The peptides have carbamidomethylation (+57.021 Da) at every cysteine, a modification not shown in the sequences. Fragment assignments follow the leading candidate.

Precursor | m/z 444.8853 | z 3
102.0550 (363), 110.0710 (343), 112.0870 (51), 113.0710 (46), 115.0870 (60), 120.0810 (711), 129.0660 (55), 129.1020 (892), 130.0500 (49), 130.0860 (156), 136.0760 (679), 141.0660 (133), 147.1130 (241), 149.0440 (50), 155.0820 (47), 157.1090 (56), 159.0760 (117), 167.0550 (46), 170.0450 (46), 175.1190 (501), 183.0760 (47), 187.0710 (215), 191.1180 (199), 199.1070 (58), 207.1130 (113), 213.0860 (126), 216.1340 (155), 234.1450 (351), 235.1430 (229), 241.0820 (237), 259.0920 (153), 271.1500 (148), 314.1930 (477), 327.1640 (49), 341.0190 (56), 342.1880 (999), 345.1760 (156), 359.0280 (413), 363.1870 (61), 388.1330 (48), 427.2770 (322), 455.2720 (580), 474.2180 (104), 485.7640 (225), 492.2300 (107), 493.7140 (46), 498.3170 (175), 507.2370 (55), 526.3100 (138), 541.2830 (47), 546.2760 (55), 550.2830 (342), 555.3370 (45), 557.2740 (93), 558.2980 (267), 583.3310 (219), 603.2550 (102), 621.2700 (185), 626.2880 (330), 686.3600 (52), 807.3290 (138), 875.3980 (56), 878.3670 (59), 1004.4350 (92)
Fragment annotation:
147.1130  y1
234.1450  y2
363.1870  y3
492.2300  y4
621.2700  y5
807.3290  y7
878.3670  y8
271.1500  b2
342.1880  b3
455.2720  b4
526.3100  b5
583.3310  b6
129.1020  y1-H2O
130.0860  y1-NH3
216.1340  y2-H2O
345.1760  y3-H2O
474.2180  y4-H2O
603.2550  y5-H2O
314.1930  a3
427.2770  a4
498.3170  a5
555.3370  a6
388.1330  internal-EEE
102.0550  Imm-E
112.0870  Imm-R-NH3
Possible sequences:
1) RNALAGEEEESK [99%]
Modified residues: none
Theoretical neutral mass: 1331.6317 Da
Bonds covered: 10 of 11
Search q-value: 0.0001
From protein: Ribosomal protein L19 (NCU05804, Q7S5N9)
Location: 181-192
Taxon: Neurospora crassa
Precursor neutral mass: 1331.634 Da
Residues whose order the peaks leave open: R1-N2

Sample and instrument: Organism of origin: Neurospora crassa. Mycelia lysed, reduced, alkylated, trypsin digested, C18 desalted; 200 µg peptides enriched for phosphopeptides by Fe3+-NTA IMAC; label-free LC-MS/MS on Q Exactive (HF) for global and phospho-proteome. The sample: strain: FGSC 2489; genotype: wild type; medium: Vogel's salts, pre-grown on 2% sucrose; treatment: glucomannodextrins; dose: 2 mM; time: 2 minute. Cleaved with trypsin.